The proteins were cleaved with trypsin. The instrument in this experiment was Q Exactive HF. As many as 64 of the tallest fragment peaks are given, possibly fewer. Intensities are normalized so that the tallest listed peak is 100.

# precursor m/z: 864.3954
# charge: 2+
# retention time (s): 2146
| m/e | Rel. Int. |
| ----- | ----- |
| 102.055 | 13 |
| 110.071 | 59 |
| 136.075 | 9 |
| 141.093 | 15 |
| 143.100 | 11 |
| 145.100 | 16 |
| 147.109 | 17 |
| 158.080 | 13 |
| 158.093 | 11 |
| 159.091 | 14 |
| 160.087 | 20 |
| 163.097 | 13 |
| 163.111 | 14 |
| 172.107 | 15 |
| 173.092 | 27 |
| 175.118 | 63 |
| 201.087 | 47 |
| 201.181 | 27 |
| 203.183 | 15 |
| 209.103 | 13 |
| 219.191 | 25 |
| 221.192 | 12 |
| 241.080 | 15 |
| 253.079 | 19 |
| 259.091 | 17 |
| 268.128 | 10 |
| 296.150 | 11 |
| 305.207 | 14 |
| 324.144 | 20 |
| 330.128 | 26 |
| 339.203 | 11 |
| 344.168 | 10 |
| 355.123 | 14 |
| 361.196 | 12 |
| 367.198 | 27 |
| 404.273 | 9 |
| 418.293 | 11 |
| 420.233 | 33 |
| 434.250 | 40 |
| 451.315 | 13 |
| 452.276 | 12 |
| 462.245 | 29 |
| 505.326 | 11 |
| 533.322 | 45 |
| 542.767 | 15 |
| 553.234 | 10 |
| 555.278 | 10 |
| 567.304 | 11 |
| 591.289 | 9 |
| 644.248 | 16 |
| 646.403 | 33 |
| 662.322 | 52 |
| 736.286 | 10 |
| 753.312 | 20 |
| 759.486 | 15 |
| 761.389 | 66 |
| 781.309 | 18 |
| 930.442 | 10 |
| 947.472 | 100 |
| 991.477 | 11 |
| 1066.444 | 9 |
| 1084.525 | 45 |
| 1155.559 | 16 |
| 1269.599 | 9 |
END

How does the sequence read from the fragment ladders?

Precursor m/z 864.3954 at 2+ works out to 1726.776 Da neutral mass.

y series | from C-terminus | start H2O + H+ (19.018):
y1 175.118: +156.100 = R
y2 361.196: +186.078 = W
y3 462.245: +101.049 = T
y4 591.289: +129.044 = E
y5 662.322: +71.033 = A
y6 761.389: +99.067 = V
y7 947.472: +186.083 = W
y8 1084.525: +137.053 = H
y9 1155.559: +71.034 = A
y10 1269.599: +114.040 = N
Intact peptide (MH+) less the final y ion: 458.18 = a gap of unknown composition

Take a proton (1.007) as the start and read the b series from the N-terminus:
b2 201.087: +200.080 = a gap consistent with A + E
b3 330.128: +129.041 = E
b(n) 644.248: +314.120 = a gap consistent with Q + W
b(n) 781.309: +137.061 = H
b(n) 1066.444: +285.135 = a gap consistent with E + R, or V + W

Given the precursor mass, the b ion at 330.128 and the y ion at 1269.599 break bonds that are 129.06 apart: E

These singly charged ions give only part of the sequence: <gap 200.080>EENAHWVAETWR.

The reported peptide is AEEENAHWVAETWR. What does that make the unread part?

AE weighs 200.080, for the gap of 200.080.
Peptide mass: 1726.770 Da (calculated).

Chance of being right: 99%
Annotated peaks: {"102.055": "E immonium", "110.071": "H immonium", "158.093": "y1-17", "159.091": "W immonium", "173.092": "a2", "175.118": "y1", "201.087": "b2", "209.103": "int(AH)", "241.080": "int(EE-18)", "259.091": "int(EE)", "296.150": "int(HW-28)", "324.144": "int(HW)", "330.128": "b3", "344.168": "y2-17", "361.196": "y2", "462.245": "y3", "542.767": "y8^2+", "591.289": "y4", "644.248": "b6", "662.322": "y5", "753.312": "a7", "761.389": "y6", "781.309": "b7", "930.442": "y7-17", "947.472": "y7", "1066.444": "b9", "1084.525": "y8", "1155.559": "y9", "1269.599": "y10"}